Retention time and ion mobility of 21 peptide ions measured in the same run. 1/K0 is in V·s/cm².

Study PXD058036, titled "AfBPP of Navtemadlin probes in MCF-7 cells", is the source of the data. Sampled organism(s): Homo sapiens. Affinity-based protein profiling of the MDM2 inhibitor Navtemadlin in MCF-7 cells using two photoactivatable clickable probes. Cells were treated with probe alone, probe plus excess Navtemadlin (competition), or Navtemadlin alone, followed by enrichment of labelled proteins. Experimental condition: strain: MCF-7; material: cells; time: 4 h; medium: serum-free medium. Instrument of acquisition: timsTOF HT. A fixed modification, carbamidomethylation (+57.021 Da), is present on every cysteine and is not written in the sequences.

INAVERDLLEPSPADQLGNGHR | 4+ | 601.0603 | 11.6 min | 0.859
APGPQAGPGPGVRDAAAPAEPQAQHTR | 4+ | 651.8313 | 5.8 min | 0.894
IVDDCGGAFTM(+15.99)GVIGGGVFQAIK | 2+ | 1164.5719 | 20.3 min | 1.236
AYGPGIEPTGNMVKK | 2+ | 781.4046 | 7.5 min | 1.055
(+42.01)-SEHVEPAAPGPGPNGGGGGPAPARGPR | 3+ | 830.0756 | 6.3 min | 0.897
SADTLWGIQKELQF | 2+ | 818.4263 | 19.2 min | 1.040
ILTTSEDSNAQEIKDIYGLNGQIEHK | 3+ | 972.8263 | 13.1 min | 1.150
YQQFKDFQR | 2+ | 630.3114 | 6.9 min | 0.928
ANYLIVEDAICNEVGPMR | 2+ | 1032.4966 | 17.9 min | 1.173
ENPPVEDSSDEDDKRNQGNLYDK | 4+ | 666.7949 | 5.1 min | 0.885
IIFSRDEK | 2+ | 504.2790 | 5.9 min | 0.872
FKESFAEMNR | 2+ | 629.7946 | 7.5 min | 0.916
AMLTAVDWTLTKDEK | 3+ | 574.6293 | 14.5 min | 0.881
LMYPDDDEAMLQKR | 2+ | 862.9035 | 9.4 min | 1.092
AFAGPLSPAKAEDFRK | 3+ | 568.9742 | 8.5 min | 0.870
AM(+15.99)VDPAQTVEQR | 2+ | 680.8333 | 6.3 min | 0.948
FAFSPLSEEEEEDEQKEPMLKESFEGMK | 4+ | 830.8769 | 15.5 min | 0.970
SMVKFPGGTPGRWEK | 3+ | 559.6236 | 9.2 min | 0.859
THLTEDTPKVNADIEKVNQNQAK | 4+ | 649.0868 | 7.4 min | 0.929
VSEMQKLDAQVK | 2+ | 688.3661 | 7.3 min | 1.007
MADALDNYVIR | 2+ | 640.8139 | 12.2 min | 0.930